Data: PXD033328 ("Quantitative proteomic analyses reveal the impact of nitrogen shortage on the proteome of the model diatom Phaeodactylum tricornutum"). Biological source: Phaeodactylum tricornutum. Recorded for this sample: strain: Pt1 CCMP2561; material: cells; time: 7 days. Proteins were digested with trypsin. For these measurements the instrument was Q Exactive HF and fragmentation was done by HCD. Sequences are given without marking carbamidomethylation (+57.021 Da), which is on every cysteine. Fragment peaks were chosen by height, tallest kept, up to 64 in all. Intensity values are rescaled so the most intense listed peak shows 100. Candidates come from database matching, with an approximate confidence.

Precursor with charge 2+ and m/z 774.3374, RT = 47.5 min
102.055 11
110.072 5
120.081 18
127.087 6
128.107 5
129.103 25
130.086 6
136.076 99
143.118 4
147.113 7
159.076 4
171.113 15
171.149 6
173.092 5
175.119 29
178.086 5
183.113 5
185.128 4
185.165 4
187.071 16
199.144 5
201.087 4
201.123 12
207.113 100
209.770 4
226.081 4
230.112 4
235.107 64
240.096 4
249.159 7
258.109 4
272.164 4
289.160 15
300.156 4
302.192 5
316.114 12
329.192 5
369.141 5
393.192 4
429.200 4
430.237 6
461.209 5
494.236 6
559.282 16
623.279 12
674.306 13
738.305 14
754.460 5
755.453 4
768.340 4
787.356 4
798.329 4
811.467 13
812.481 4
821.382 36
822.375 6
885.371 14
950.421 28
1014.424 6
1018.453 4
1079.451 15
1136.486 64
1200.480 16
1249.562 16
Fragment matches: 102.055 is imm(E) | 120.081 is imm(F) | 136.076 is imm(Y) | 143.118 is internal LG-CO | 159.076 is internal GE-CO | 171.113 is internal LG | 173.092 is internal TA | 175.119 is y(1) | 187.071 is internal GE | 207.113 is a(2) | 235.107 is b(2) | 300.156 is internal LGE | 316.114 is internal GEE | 329.192 is y(3)-CH4SO | 393.192 is y(3) | 430.237 is y(4)-CH4SO | 494.236 is y(4) | 559.282 is y(5)-CH4SO | 623.279 is y(5) | 674.306 is y(6)-CH4SO | 738.305 is y(6) | 821.382 is y(7)-CH4SO | 885.371 is y(7) | 950.421 is y(8)-CH4SO | 1014.424 is y(8) | 1136.486 is y(10)-CH4SO | 1200.480 is y(10) | 1249.562 is y(11)-CH4SO
Potential peptides:
  AYLGEEFDETAM[Oxidation]R 99%
Modified residues: oxidation on M12
Formula: C66H98N16O25S
Explained intensity: 74%
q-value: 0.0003
Taxon: Phaeodactylum tricornutum
Neutral mass: 1546.660 Da
Order taken from the database: A1-Y2, G4-E5, A11-M12